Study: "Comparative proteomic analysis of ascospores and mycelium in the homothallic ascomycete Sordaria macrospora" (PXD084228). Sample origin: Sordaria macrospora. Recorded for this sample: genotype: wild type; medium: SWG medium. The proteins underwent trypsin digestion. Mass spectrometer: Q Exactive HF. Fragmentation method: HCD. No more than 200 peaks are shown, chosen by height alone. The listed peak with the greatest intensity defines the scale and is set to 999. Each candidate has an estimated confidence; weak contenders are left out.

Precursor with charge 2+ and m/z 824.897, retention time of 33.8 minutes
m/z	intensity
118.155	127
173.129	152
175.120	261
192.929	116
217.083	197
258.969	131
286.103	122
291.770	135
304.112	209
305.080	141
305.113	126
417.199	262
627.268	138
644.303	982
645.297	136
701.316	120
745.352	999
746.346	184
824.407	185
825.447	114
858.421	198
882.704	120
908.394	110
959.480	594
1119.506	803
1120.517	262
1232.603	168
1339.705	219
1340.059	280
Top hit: LSSELC[Carbamidomethyl]TLTPEQDR (prob. 0.99)
Mods: carbamidomethylation on C6
Elemental formula: C67H113N19O27S
Explained intensity: 66%
Bond coverage: 7 of 13
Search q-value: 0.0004
Source protein: RNB domain-containing protein (SMACR_07544, A0A8S8ZWR5)
Neutral mass: 1647.779 Da
Order taken from the database: L1-E4, P10-D13
Assigned peaks: 173.129 a2+, 175.120 y1+, 217.083 int(SE), 417.199 b4+, 627.268 y5-NH3+, 644.303 y5+, 745.352 y6+, 858.421 y7+, 959.480 y8+, 1119.506 y9+, 1120.517 y9+ 13C, 1232.603 y10+